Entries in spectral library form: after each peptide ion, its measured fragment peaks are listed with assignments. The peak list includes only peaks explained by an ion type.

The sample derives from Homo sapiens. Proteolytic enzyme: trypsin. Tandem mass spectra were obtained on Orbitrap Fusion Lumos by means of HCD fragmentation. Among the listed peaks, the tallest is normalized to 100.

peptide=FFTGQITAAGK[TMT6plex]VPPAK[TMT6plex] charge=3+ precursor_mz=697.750
641.419|100 (y4)
230.170|40 (whole tag)
120.080|39 (immonium F)
699.447|34 (y10++)
267.149|31 (a2)
376.276|27 (y1)
544.365|26 (y3)
755.989|19 (y11++)
321.213|18 (y4++)
648.924|16 (y9++)
899.052|15 (y14++)
447.312|13 (y2)
287.135|13 (internal-TGQ)
577.887|12 (y7++)
848.525|12 (y13++)
295.144|12 (b2)
613.405|11 (y8++)
486.323|8 (internal-AGK[TMT6plex])
549.372|7 (y6++)
159.076|7 (internal-TG)
585.390|7 (internal-AGK[TMT6plex]V)
415.287|7 (internal-GK[TMT6plex])
820.019|5 (y12++)
740.492|5 (y5)
249.122|5 (internal-FT)
557.364|5 (internal-AAGK[TMT6plex])
640.408|4 (y9-NH3++)
434.204|4 (internal-FTGQ)
186.088|4 (internal-GQ)
396.193|4 (b3)
Conf.: firm

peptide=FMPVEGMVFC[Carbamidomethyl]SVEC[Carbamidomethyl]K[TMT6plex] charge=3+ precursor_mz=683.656
665.349|100 (y3)
536.307|80 (y2)
376.276|67 (y1)
120.080|65 (immonium F)
230.170|36 (whole tag)
613.301|34 (internal-PVEGMV)
251.121|31 (a2)
851.448|28 (y5)
647.339|23 (y3-H2O)
169.133|21 (internal-PV-CO)
764.417|21 (y4)
514.234|21 (internal-PVEGM)
326.171|19 (internal-PVE)
383.193|15 (internal-PVEG)
1011.479|13 (y6)
197.128|12 (internal-PV)
133.043|12 (immonium C(cam))
1158.547|11 (y7)
279.116|8 (b2)
417.181|7 (internal-VEGM)
661.304|7 (b6)
891.414|7 (b8)
318.113|6 (internal-EGM)
308.105|6 (internal-FC[Carbamidomethyl])
Conf.: firm